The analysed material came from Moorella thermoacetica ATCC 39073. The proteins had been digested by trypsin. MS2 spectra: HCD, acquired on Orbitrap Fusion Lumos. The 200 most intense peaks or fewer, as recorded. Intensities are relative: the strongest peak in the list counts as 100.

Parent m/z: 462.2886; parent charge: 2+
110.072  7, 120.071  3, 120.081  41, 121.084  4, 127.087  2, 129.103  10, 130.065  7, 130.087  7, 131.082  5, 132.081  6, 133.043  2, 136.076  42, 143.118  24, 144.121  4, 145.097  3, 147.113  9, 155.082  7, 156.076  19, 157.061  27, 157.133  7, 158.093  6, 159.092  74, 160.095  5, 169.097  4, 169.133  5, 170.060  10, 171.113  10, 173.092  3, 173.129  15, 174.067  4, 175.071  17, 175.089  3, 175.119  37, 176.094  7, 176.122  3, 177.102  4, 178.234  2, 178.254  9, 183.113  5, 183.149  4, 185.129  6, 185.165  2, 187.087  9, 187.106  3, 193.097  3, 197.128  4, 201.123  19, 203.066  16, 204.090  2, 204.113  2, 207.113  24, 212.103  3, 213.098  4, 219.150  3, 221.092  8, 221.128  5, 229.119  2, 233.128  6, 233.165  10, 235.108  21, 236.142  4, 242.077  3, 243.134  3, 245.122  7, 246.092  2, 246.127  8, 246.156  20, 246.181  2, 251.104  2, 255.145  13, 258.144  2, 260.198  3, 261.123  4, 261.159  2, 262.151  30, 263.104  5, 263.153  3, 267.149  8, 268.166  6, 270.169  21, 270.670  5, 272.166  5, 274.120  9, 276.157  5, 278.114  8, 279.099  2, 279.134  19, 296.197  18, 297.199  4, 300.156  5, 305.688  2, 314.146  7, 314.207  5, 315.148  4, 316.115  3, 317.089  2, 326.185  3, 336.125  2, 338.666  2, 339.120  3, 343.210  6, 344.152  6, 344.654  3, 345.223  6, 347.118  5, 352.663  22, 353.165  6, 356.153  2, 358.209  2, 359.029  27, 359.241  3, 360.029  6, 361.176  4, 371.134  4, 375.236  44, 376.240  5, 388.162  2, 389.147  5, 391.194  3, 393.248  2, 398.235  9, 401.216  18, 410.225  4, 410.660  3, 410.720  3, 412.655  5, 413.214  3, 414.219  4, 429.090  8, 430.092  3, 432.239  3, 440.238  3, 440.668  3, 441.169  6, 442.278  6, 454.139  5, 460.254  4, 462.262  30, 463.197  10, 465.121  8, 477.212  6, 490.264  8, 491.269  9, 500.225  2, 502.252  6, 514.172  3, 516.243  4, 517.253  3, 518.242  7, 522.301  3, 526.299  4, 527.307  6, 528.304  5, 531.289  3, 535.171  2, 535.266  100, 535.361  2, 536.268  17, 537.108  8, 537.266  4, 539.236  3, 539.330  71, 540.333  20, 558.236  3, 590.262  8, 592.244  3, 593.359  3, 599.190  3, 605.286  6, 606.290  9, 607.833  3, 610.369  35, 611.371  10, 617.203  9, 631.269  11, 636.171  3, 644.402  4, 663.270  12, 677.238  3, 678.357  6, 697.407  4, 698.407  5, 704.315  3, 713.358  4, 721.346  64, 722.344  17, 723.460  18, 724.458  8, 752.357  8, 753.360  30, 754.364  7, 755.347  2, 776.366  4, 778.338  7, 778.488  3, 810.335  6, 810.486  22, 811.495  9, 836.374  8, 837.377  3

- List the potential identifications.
  1) ISIAPVAPR 99%

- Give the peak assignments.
  158.093 → y1-NH3
173.129 → a2
175.119 → y1
176.122 → y1 isotope
183.113 → b2-H2O
201.123 → b2
255.145 → y2-NH3
268.166 → int APV
270.169 → y5++
270.670 → y5++ isotope
296.197 → b3-H2O
297.199 → b3-H2O isotope
305.688 → y6++
314.207 → b3
326.185 → y3-NH3
343.210 → y3
442.278 → y4
522.301 → y5-NH3
539.330 → y5
540.333 → y5 isotope
610.369 → y6
611.371 → y6 isotope
723.460 → y7
724.458 → y7 isotope
810.486 → y8
811.495 → y8 isotope

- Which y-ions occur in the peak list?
  y1, y3, y4, y5, y6, y7 and y8.

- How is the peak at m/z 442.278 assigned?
  m/z 442.278 = y4; the last 4 residues (VAPR), charge 1+.

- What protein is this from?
  Molybdopterin dehydrogenase, FAD-binding protein (Moth_1956, Q2RH35), residues 212 to 220 (not unique: other genes encoding it, 2).

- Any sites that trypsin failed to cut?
  Count: 0.